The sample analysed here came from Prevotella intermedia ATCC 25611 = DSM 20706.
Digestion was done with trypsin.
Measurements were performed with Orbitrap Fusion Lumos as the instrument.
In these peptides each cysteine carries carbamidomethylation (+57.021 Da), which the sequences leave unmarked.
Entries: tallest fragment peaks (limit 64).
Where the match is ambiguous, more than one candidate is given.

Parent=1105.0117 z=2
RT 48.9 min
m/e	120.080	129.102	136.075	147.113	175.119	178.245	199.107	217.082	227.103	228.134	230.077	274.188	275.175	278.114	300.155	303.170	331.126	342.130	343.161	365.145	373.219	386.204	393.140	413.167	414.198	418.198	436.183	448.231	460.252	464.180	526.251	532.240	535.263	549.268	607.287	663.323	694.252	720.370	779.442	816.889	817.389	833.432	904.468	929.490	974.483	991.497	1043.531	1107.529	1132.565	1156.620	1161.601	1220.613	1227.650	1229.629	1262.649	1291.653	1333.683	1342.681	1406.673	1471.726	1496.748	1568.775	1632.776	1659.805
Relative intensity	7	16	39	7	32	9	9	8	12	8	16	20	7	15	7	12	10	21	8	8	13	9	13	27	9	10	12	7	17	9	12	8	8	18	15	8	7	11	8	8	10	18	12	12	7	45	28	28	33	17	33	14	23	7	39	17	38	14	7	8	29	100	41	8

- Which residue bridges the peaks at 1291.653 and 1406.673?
  Gap 115.020: aspartate (D), residue mass 115.027.

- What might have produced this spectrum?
  LADGGYPEDAINCLIM(+15.99)SPTR, secure

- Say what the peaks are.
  {"immonium Y": 136.08, "y(1)": 175.12, "internal-DGG": 230.08, "internal-GGY": 278.11, "b(3)": 300.16, "internal-PED": 342.13, "y(3)": 373.22, "a(5)": 386.20, "internal-DGGY": 393.14, "internal-PEDA": 413.17, "b(5)": 414.20, "y(4)": 460.25, "internal-PEDAI": 526.25, "y(5)": 607.29, "y(6)": 720.37, "y(14)²⁺": 816.89, "y(14)²⁺ 13C": 817.39, "y(8)-CH4SO": 929.49, "y(9)-CH4SO": 1043.53, "y(9)": 1107.53, "y(10)-CH4SO": 1156.62, "y(10)": 1220.61, "y(11)-CH4SO": 1227.65, "y(11)": 1291.65, "y(12)-CH4SO": 1342.68, "y(12)": 1406.67, "y(13)-CH4SO": 1471.73, "y(14)-CH4SO": 1568.78, "y(14)": 1632.78}